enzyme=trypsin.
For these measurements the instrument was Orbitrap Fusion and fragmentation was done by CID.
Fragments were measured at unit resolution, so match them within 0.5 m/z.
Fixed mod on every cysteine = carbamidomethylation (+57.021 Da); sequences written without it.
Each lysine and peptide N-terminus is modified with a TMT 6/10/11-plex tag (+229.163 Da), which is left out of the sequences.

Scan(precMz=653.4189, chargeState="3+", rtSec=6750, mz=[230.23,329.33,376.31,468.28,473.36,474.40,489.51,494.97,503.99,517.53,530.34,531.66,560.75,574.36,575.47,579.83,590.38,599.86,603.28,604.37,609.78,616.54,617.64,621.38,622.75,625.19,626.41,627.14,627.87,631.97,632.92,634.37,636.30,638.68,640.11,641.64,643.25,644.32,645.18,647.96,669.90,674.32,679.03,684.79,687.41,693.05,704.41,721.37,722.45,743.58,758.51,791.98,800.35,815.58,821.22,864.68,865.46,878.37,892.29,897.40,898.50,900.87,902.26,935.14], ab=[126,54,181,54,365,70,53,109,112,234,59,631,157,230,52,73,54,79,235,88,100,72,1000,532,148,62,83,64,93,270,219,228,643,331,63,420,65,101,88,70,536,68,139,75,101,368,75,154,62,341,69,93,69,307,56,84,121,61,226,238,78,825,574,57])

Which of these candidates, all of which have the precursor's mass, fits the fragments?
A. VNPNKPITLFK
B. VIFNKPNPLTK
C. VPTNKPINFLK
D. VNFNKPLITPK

Choice D, VNFNKPLITPK.

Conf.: almost certain, 99%
Peak assignments: 329.33 b(1); 376.31 y(1); 473.36 y(2); 474.40 y(2) M+1; 531.66 b(5)^2; 574.36 y(3); 575.47 y(3) M+1; 579.83 b(6)^2; 590.38 b(3); 636.30 b(7)^2; 687.41 y(4); 693.05 b(8)^2; 704.41 b(4); 743.58 b(9)^2; 758.51 y(9)^2; 791.98 b(10)^2; 815.58 y(10)^2